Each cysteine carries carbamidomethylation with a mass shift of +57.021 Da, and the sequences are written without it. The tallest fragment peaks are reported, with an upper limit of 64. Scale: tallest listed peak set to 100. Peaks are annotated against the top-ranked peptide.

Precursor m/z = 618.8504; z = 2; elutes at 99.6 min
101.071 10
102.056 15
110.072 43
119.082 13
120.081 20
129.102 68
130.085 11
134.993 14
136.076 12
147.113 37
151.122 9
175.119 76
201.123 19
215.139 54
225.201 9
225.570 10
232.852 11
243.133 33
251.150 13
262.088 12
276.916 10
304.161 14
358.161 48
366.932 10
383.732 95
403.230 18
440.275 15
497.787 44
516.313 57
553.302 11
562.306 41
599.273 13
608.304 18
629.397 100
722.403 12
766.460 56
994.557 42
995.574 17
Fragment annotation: {"y1 +R": 175.119, "y2 +E": 304.161, "y3 +V": 403.230, "y4 +L": 516.313, "y5 +L": 629.397, "y6 +H": 766.460, "y6^2": 383.732, "y7^2 +L": 440.275, "y8^2 +D": 497.787, "y9^2 +E": 562.306, "b2 +IE": 243.133, "b3 +D": 358.161, "b5 +LH": 608.304, "y9-H2O^2": 553.302, "a2": 215.139, "internal-LH": 251.150, "E immonium": 102.056, "H immonium": 110.072}
Sequence: IEDLHLLVER
Confidence: very strong
Modified residues: none
Molecular formula: C55H93N15O17
Calculated mass: 1235.6874 Da
Explained intensity: 68%
Bond coverage: 9 of 9
Source protein: Autotaxin (Enpp2, Q9R1E6)
Protein positions: 440-449
Observed mass: 1235.686 Da
Residues the ladder does not order: none

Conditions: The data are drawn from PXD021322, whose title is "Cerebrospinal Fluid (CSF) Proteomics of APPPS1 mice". The sample analysed here came from Mus musculus. Sample conditions: material: cerebrospinal fluid; time: adult. The enzyme used for digestion was trypsin. Note that the data were acquired on Q Exactive with HCD fragmentation.